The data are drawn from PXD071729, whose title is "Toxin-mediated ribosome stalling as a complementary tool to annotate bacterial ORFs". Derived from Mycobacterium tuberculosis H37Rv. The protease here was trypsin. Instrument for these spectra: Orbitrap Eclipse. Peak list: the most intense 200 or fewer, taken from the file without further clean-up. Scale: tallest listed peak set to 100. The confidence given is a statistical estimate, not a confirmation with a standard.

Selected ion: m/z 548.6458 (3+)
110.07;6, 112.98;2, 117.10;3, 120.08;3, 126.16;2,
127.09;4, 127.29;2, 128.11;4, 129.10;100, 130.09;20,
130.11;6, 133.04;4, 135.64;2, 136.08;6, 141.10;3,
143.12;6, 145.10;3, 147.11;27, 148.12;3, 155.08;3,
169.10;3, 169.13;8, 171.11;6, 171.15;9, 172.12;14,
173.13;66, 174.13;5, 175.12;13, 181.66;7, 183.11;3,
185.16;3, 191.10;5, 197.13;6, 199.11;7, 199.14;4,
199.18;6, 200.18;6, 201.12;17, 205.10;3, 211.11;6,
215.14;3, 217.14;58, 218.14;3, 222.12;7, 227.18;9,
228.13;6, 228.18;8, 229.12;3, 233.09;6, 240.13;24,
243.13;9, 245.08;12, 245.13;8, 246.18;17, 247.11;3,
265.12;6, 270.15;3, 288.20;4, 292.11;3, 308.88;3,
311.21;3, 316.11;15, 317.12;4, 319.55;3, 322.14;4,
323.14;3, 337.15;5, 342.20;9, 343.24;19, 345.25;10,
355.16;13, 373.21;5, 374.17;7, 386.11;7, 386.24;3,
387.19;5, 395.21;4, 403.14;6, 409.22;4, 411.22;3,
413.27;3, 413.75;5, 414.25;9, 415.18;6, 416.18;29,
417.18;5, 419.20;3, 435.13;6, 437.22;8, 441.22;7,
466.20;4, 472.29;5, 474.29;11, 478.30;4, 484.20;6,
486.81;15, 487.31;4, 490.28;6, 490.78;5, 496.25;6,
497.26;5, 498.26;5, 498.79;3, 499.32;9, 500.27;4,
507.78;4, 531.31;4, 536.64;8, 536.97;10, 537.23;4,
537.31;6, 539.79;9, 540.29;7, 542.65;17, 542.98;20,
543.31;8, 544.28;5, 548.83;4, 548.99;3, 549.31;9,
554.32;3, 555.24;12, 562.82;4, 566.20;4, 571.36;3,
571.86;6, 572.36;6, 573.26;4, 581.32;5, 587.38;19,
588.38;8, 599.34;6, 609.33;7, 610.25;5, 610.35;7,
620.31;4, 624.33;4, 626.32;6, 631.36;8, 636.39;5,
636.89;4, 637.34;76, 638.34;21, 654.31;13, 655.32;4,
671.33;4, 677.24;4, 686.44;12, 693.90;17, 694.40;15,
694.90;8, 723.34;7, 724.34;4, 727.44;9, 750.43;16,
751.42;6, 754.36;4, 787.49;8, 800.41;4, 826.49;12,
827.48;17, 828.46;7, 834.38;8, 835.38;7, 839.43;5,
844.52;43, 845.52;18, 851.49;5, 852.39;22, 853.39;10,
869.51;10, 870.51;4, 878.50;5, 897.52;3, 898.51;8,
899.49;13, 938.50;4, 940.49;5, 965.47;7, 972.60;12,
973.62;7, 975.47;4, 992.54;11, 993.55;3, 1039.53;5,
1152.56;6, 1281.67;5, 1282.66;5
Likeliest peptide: EKDEAVKGTVIEVVK - 0.99
Modifications: none | Formula: C72H126N18O25 | Monoisotopic mass: 1642.9142 Da | Precursor mass error: +0.9 ppm | Matched intensity: 40% | Cleavages seen: 11 of 14 | Stretches of unproven order: E1-K2, D3-E4, A5-V6
Fragment ions:
mz,ion
147.11,y1
246.18,y2
345.25,y3
173.13,y3++
474.29,y4
587.38,y5
686.44,y6
787.49,y7
844.52,y8
972.60,y9
486.81,y9++
571.86,y11++
693.90,y13++
800.41,b7
129.10,y1-H2O
130.09,y1-NH3
827.48,y8-NH3
413.75,y8-H2O++
414.25,y8-NH3++
478.30,y9-NH3++
240.13,b2-H2O
355.16,b3-H2O
484.20,b4-H2O
555.24,b5-H2O
654.31,b6-H2O
839.43,b8-H2O
1039.53,b10-H2O
1281.67,b12-H2O
1282.66,b12-NH3
542.65,prec-H2O+++
316.11,int. DEA
342.20,int. VIE
386.24,int. VKGT
415.18,int. DEAV
130.11,y1-H2O isotope
148.12,y1 isotope
317.12,int. DEA isotope
487.31,y9++ isotope
542.98,prec-H2O+++ isotope
543.31,prec-H2O+++ 2nd isotope
572.36,y11++ isotope
588.38,y5 isotope
655.32,b6-H2O isotope
694.40,y13++ isotope
694.90,y13++ 2nd isotope
845.52,y8 isotope
973.62,y9 isotope
Probably co-isolated: TVEYC[Carbamidomethyl]NQLPVHER, charge 3, m/z 548.93; its peaks: y1 175.12, b2 201.12, y3 441.22, y4 540.29, y5 637.34, y6 750.43, y9 1152.56